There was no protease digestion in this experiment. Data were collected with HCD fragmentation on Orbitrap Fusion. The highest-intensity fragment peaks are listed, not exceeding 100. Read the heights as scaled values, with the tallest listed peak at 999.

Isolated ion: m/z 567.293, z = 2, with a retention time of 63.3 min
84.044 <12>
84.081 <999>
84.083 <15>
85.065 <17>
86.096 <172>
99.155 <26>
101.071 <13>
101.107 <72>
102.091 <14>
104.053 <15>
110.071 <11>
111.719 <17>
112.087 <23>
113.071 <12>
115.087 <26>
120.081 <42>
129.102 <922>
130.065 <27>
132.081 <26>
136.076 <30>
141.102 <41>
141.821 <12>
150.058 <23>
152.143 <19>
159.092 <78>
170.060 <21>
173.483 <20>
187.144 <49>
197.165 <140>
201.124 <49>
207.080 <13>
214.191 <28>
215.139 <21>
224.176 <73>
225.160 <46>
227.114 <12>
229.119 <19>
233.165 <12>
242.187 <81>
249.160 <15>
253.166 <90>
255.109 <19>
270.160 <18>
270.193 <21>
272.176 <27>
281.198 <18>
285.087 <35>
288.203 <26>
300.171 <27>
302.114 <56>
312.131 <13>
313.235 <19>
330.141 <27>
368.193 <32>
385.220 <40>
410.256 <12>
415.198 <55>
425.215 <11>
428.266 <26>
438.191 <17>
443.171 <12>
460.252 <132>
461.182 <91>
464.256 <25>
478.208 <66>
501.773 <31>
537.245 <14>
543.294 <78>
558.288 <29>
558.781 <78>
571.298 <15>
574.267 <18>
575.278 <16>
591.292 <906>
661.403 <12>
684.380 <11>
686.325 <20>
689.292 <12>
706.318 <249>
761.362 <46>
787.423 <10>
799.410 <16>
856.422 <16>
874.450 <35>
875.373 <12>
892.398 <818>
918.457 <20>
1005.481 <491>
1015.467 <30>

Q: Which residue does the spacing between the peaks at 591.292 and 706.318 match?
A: The separation is 115.026, consistent with aspartate (D) at residue mass 115.027.

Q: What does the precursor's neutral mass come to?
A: Subtract 1.00728 from the m/z and multiply the result by 2: 1132.571 Da.

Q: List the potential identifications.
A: KLWDIRDGM [fairly high]

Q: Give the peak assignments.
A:
ion	m/z
K-NH3 immonium	84.081
L/I immonium	86.096
a1	101.107
M immonium	104.053
R-NH3 immonium	112.087
y1	150.058
W immonium	159.092
internal DI-CO	201.124
y2	207.080
a2	214.191
b2-H2O	224.176
b2-NH3	225.160
internal DI	229.119
b2	242.187
internal IR	270.193
internal LW-CO	272.176
internal LW	300.171
internal WD	302.114
internal DIR	385.220
b3-H2O	410.256
internal LWD	415.198
b3	428.266
y7-NH3^2+	438.191
y4-NH3	461.182
b7^2+	464.256
y4	478.208
b4	543.294
precursor-H2O^2+	558.288
precursor-NH3^2+	558.781
internal WDIR	571.298
y5-NH3	574.267
y5	591.292
y6-NH3	689.292
y6	706.318
y7-NH3	875.373
y7	892.398
y8	1005.481

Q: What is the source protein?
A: Guanine nucleotide-binding protein subunit beta-4 (GNB4, Q9HAV0), residues 209 to 217.